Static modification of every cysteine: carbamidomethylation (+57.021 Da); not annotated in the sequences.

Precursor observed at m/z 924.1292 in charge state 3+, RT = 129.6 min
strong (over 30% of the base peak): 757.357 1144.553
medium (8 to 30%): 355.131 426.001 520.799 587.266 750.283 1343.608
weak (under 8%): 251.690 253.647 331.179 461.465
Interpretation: WVEENVPSSVTDVALPALLDSDEER [tentative]
Precursor neutral mass: 2769.366 Da
Peak labels: 587.266 int PSSVTD, 750.283 y6, 757.357 b6, 1144.553 y10, 1343.608 b12

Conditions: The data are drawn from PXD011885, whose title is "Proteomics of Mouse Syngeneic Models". organism=Mus musculus. Sample details: strain: EL4; tumor type: T cell lymphoma; extract: membrane-enriched fraction. The peptides result from digestion with trypsin. Note that the data were acquired on Q Exactive with HCD fragmentation.